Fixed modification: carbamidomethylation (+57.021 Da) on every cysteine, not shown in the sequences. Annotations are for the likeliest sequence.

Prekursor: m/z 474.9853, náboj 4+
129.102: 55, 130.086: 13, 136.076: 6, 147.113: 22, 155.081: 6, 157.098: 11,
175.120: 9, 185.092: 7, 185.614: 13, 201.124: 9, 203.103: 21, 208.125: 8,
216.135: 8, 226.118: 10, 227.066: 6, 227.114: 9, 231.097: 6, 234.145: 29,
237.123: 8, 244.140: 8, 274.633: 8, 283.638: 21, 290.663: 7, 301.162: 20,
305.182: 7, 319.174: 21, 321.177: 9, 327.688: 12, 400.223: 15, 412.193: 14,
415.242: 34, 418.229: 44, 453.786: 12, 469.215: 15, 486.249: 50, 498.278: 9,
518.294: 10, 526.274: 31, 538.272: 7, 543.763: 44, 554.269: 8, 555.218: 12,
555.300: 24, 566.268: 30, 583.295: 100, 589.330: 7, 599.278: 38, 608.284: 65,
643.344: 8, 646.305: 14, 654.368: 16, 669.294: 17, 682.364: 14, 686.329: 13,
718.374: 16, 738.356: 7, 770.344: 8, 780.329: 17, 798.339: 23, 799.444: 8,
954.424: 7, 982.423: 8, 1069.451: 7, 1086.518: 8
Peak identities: 147.113 = y1 +K | 234.145 = y2 +S | 321.177 = y3 +S | 418.229 = y4 +P | 643.344 = y6 +PQ | 799.444 = y7 +R | 400.223 = y7^2 | 486.249 = y9^2 +GD | 1086.518 = y10 +D | 543.763 = y10^2 | 608.284 = y11^2 +E | 686.329 = y13^2 +GV | 244.140 = b2 +SR | 301.162 = b3 +G | 526.274 = b5 +PQ | 583.295 = b6 +G | 682.364 = b7 +V | 129.102 = y1-18 | 130.086 = y1-17 | 216.135 = y2-18 | 599.278 = y11-18^2 | 227.114 = b2-17 | 566.268 = b6-17 | 283.638 = b6-17^2 | 498.278 = a5 | 555.300 = a6 | 654.368 = a7 | 155.081 = internal-GP | 157.098 = internal-GV | 185.092 = internal-PS | 226.118 = internal-PQ
Peptide matches:
1. SRGPQGVEDGDRPQPSSK [99%]
PTMs: none; Formula: C76H125N27O30; Calculated monoisotopic mass: 1895.9086 Da; Precursor mass error: +1.9 ppm; Matched intensity: 66%; Bonds covered: 13 of 17; Observed mass: 1895.912 Da

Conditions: Origin (species): Homo sapiens. Experimental condition: clinical group: histologically normal; time: adult; material: CD4+ T cells; extract: basic reversed-phase peptide fractionation; method: basic reversed-phase fractionation, LTQ Orbitrap Elite; fraction: 02. Frag. method: HCD.